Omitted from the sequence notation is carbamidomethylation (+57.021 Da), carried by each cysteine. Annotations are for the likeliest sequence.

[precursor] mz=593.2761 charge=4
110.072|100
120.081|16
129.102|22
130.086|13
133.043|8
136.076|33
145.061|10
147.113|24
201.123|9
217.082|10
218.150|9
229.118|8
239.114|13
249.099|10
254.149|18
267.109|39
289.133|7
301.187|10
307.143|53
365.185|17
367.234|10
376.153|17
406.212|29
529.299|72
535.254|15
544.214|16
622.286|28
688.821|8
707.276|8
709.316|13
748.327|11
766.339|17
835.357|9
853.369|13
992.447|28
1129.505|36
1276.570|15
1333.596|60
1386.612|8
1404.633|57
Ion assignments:
147.113  y1 +K
307.143  y2 +C
406.212  y3 +V
535.254  y4 +E
622.286  y5 +S
709.316  y6 +S
766.339  y7 +G
853.369  y8 +S
267.109  b2 +HE
544.214  b4 +YN
707.276  b5 +Y
992.447  b8 +TAL
1129.505  b9 +H
1276.570  b10 +F
1333.596  b11 +G
1404.633  b12 +A
129.102  y1-H2O
130.086  y1-NH3
289.133  y2-H2O
748.327  y7-H2O
835.357  y8-H2O
249.099  b2-H2O
1386.612  b12-H2O
239.114  a2
145.061  int(SG)
201.123  int(LS)
217.082  int(SE)
229.118  int(EV)
110.072  imm H
120.081  imm F
133.043  imm C(cam)
136.076  imm Y
Interpretation: HEYNYTALHFGALSGSSEVCK, probability 99%
Modifications: only the fixed ones
Share of listed intensity explained: 82%
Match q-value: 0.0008

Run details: The study covers Spodoptera frugiperda and Trichoplusia ni. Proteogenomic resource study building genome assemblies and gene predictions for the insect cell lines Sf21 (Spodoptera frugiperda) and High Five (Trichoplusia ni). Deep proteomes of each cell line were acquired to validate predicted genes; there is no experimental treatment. Conditions of this sample: strain: Sf21; material: cells; extract: tryptic peptides, high pH reversed-phase prefractionated; method: MaxQuant Andromeda peak list, HCD FTMS. Digested with trypsin. Peaks come from MaxQuant's processed lists, in which most multiply charged fragments are given as 1+.